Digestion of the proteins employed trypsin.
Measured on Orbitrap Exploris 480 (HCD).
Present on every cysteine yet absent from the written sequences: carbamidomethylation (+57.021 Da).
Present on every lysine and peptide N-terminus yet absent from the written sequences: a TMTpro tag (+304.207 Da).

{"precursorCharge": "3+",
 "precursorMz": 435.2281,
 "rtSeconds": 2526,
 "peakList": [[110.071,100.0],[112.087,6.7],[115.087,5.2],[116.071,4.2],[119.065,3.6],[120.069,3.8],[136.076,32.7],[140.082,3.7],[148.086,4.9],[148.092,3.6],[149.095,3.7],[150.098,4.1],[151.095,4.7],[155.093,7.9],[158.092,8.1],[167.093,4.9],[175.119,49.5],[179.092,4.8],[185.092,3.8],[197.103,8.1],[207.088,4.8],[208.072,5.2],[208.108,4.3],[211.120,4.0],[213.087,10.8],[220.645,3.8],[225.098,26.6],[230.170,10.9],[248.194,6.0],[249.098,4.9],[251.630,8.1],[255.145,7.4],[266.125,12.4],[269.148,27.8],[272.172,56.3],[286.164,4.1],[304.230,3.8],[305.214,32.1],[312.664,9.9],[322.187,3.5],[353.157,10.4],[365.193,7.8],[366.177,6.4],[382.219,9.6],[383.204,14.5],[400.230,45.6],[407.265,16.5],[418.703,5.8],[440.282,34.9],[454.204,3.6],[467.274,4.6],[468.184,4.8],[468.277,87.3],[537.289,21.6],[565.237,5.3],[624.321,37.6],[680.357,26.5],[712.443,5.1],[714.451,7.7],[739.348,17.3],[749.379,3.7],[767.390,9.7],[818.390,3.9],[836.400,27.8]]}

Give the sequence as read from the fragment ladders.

The precursor at m/z 435.2281, charge 3+, has a neutral mass of 1302.662 Da.

y series from the C-terminal end, starting value H2O + H+ (19.018):
y1 175.119: +156.101 = R
y2 272.172: +97.053 = P
y3 400.230: +128.058 = Q
y4 537.289: +137.059 = H
y5 624.321: +87.032 = S
y6 739.348: +115.027 = D
y7 836.400: +97.052 = P
How far from the last y ion to MH+? 467.27 = Y with the terminal +304.21

Reading from the N-terminal end, the b series starts at a proton (1.007):
b1 468.277: +467.270 = Y with the terminal +304.21
b3 680.357: +212.080 = tentatively D + P, order unknown
b4 767.390: +87.033 = S

Match: YPDSHQPR, calculated mass 1302.664 Da.

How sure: 0.99
Interpreted peaks: imm(H) (110.071); imm(R-NH3) (112.087); imm(Y) (136.076); y1-NH3 (158.092); y1 (175.119); internal-PD-CO (185.092); internal-SH-CO (197.103); internal-SH-H2O (207.088); internal-PD (213.087); internal-SH (225.098); y2-NH3 (255.145); internal-HQ (266.125); y4²⁺ (269.148); y2 (272.172); cleaved tag (305.214); y5²⁺ (312.664); internal-SHQ (353.157); y3-H2O (382.219); y3-NH3 (383.204); y3 (400.230); y7²⁺ (418.703); a1 (440.282); internal-DSHQ (468.184); b1 (468.277); y4 (537.289); internal-PDSHQ (565.237); y5 (624.321); b3 (680.357); y6 (739.348); b4-H2O (749.379); b4 (767.390); y7-H2O (818.390); y7 (836.400)